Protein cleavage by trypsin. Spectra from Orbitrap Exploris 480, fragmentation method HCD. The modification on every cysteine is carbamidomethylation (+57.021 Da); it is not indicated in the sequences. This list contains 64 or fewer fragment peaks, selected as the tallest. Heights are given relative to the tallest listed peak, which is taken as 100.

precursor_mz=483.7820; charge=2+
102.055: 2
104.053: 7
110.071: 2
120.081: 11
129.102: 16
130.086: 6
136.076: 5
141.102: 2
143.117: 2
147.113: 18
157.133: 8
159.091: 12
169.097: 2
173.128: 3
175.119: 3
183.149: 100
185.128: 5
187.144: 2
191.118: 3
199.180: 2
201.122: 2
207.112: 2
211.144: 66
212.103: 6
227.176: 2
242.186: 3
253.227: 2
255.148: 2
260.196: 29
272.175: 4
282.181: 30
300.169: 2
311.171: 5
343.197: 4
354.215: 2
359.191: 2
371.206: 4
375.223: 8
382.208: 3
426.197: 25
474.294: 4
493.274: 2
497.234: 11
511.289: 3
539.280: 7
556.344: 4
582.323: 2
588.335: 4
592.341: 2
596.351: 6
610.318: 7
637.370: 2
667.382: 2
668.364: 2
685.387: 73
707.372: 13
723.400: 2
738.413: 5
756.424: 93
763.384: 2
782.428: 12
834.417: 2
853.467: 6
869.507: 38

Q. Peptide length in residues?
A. Residue count: 9.

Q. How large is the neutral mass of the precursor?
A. Taking the proton mass 1.00728 off the m/z and then multiplying by 2 gives 965.549 Da.

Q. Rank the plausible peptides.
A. PLAPNVDLK - 0.99

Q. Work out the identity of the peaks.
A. 129.102 is y(1)-H2O; 130.086 is y(1)-NH3; 141.102 is int(AP-CO); 147.113 is y(1); 157.133 is int(LA-CO); 169.097 is int(AP); 183.149 is a(2); 185.128 is int(LA); 211.144 is b(2); 212.103 is int(PN); 242.186 is y(2)-H2O; 260.196 is y(2); 282.181 is b(3); 311.171 is int(PNV); 343.197 is y(6)++; 375.223 is y(3); 382.208 is int(APNV); 426.197 is int(PNVD); 474.294 is y(4); 493.274 is b(5); 539.280 is int(PNVDL); 588.335 is y(5); 592.341 is b(6); 667.382 is y(6)-H2O; 668.364 is y(6)-NH3; 685.387 is y(6); 707.372 is b(7); 738.413 is y(7)-H2O; 756.424 is y(7); 869.507 is y(8)

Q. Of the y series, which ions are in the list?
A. y1, y2, y3, y4, y5, y6, y7 and y8.

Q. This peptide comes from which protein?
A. ATP-dependent zinc metalloprotease FtsH (hflB, Q1MC76, Rhizobium johnstonii), residues 345 to 353; the same sequence is also encoded elsewhere (other genes: 3).

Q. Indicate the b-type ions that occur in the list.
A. b2, b3, b5, b6 and b7.

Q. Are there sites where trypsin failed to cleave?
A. No missed cleavages.